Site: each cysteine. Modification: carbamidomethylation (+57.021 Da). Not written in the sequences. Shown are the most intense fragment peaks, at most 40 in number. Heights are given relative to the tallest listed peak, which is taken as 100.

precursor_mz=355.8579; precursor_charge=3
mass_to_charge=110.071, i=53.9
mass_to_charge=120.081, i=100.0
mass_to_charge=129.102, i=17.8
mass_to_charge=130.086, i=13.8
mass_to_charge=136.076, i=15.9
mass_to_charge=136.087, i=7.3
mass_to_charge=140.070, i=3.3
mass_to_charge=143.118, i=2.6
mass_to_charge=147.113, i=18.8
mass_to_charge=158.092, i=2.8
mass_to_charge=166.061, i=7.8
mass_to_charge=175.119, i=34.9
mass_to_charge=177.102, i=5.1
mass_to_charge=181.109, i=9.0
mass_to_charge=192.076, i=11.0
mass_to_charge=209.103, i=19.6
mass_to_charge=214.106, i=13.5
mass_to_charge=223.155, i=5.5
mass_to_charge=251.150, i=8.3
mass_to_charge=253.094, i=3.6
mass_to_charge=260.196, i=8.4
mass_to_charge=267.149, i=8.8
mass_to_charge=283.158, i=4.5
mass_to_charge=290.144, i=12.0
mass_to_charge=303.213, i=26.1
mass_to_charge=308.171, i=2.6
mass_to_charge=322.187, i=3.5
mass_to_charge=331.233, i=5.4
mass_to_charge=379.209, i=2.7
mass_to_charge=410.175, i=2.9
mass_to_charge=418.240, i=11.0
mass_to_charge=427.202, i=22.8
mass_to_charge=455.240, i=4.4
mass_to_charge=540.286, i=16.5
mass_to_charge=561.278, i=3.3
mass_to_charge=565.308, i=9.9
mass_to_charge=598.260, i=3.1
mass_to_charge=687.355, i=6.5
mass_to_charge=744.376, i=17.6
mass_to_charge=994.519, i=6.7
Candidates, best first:
  AHLGFLHDR (0.99)
Formula: C48H72N16O12
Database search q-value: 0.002
Order taken from the database: none
Fragment ions:
imm(F): 120.081
imm(H): 110.071
y(1): 175.119
y(3): 427.202
b(2): 209.103
y(6): 744.376
y(4): 540.286
y(3)^2: 214.106
y(2): 290.144
a(2): 181.109
internal HL: 251.150
y(8): 994.519
y(5): 687.355
internal HL-CO: 223.155
internal HLGF: 455.240
internal HD: 253.094
b(3): 322.187
y(3)-NH3: 410.175
y(1)-NH3: 158.092
b(4): 379.209
internal HLG: 308.171

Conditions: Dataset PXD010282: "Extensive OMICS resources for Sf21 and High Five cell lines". Organisms in this study: Spodoptera frugiperda and Trichoplusia ni. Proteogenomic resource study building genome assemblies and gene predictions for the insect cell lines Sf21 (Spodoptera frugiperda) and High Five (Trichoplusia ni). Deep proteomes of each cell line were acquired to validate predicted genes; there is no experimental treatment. Sample details: strain: Sf21; material: cells; extract: tryptic peptides, high pH reversed-phase prefractionated; method: MaxQuant Andromeda peak list, HCD FTMS. Digest: trypsin. Fragments with a clear isotope pattern were recalculated as singly charged ions.